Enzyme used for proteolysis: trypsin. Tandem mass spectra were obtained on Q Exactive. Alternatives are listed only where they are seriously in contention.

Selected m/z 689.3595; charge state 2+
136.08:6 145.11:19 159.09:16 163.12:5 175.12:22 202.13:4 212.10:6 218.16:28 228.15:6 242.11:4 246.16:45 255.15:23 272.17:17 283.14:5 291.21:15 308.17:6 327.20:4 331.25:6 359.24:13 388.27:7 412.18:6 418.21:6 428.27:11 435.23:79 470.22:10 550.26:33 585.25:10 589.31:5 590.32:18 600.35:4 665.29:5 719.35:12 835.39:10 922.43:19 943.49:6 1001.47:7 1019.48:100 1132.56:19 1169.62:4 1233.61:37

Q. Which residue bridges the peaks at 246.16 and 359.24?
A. Taking the difference yields 113.08, in agreement with leucine or isoleucine (L/I), residue mass 113.08.

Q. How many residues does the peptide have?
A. Residues: 11.

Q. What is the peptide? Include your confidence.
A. {"[iTRAQ4plex]-TLPSGLDDYPR": 0.99}

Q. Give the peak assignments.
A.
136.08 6 immonium Y
145.11 19 intact tag
159.09 16 unknown
163.12 5 unknown
175.12 22 y1
202.13 4 unknown
212.10 6 unknown
218.16 28 a1
228.15 6 unknown
242.11 4 int. PSG
246.16 45 b1
255.15 23 y2-NH3
272.17 17 y2
283.14 5 unknown
291.21 15 unknown
308.17 6 unknown
327.20 4 unknown
331.25 6 a2
359.24 13 b2
388.27 7 unknown
412.18 6 unknown
418.21 6 unknown
428.27 11 unknown
435.23 79 y3
470.22 10 int. PSGLD
550.26 33 y4
585.25 10 int. PSGLDD
589.31 5 unknown
590.32 18 unknown
600.35 4 b5
665.29 5 y5
719.35 12 unknown
835.39 10 y7
922.43 19 y8
943.49 6 b8
1001.47 7 y9-H2O
1019.48 100 y9
1132.56 19 y10
1169.62 4 unknown
1233.61 37 unknown

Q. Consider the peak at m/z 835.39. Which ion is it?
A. The peak at m/z 835.39 belongs to y7, i.e. the last 7 residues (GLDDYPR), charge 1+.